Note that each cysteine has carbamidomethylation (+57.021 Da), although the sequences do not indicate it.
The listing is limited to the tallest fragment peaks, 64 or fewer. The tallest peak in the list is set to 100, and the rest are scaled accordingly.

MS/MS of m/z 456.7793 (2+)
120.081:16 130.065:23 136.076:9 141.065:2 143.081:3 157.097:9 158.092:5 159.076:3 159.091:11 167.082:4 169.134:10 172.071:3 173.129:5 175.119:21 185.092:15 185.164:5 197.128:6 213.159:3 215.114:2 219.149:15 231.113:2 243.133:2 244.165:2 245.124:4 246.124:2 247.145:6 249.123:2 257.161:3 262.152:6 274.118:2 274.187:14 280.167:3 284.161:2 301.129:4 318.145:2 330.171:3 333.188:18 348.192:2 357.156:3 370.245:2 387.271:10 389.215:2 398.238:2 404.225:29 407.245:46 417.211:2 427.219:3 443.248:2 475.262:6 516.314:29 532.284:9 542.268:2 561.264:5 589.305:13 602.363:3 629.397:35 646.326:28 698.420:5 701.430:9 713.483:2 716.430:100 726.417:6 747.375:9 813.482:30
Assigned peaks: 175.119 = y1, 274.187 = y2, 387.271 = y3, 516.314 = y4, 629.397 = y5, 716.430 = y6, 813.482 = y7, 407.245 = y7++, 197.128 = b2, 284.161 = b3, 158.092 = y1-NH3, 257.161 = y2-NH3, 370.245 = y3-NH3, 698.420 = y6-H2O, 398.238 = y7-H2O++, 169.134 = a2, 157.097 = PS-CO internal, 167.082 = PS-H2O internal, 185.092 = PS internal, 185.164 = IV-CO internal, 213.159 = IV internal, 243.133 = IE internal, 427.219 = PSIE internal, 443.248 = SIEI internal
Interpretation: VPSIEIVR
Match probability: 99%
Close rivals: none
Modified residues: none
Share of listed intensity explained: 57%
Neutral mass: 911.544 Da

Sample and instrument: The peptides result from digestion with trypsin. Instrument = Q Exactive HF; fragmentation = HCD.